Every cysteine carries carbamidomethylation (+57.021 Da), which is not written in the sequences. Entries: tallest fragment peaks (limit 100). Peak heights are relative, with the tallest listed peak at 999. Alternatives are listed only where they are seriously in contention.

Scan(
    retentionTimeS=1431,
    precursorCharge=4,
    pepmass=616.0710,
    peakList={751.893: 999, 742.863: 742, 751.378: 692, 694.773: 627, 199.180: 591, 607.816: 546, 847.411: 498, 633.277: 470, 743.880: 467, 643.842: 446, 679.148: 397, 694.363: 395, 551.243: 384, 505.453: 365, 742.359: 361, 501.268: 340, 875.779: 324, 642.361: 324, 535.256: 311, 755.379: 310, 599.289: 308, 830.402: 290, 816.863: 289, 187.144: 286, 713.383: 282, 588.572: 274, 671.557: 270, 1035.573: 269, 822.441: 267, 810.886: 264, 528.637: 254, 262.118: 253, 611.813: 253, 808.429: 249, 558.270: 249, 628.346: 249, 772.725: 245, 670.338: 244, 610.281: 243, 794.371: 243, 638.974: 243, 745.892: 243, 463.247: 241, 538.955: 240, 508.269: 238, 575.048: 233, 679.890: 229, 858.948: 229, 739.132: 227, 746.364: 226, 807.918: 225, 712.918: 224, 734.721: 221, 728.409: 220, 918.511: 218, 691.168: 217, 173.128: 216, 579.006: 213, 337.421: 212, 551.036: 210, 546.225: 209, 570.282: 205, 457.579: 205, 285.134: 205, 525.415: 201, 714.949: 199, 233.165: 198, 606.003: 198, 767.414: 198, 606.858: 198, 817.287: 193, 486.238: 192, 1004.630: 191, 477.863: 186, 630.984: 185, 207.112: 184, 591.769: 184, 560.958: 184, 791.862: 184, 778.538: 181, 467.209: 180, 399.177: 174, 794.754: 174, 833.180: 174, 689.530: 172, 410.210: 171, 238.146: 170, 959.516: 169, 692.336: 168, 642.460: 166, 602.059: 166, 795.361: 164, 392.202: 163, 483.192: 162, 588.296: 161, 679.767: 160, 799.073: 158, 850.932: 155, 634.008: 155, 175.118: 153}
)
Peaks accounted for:
  728.409 y6
  1035.573 y9 +GHI
  643.842 y11(2+) +NH
  694.363 y12(2+) +T
  463.247 y12(3+)
  751.378 y13(2+) +N
  501.268 y13(3+)
  807.918 y14(2+) +L
  538.955 y14(3+)
  262.118 b2 +FN
  399.177 b3 +H
  633.277 b5 +FS
  746.364 b6 +L
  847.411 b7 +T
  588.296 b10(2+) +LNT
  742.359 b13(2+) +NHG
  810.886 b14(2+) +H
  742.863 y13-NH3(2+)
  611.813 parent-NH3(4+)
Top hit: FNHFSLTLNTNHGHILVDYSK[+4.0251] - 99%
Modified residues: a SILAC label on K21 | Monoisotopic mass: 2460.2488 Da | Precursor mass error: +2.5 ppm | Explained intensity: 24% | Backbone bonds with an ion: 12 of 20 | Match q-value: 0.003 | From protein: Glucose-6-phosphate isomerase (GPI, P06744) | Location: 37-57

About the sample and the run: Material from Homo sapiens was analysed. Sample details: treatment: vehicle (DMSO). The sample was digested using trypsin. Note that the data were acquired on Orbitrap Fusion Lumos with HCD fragmentation.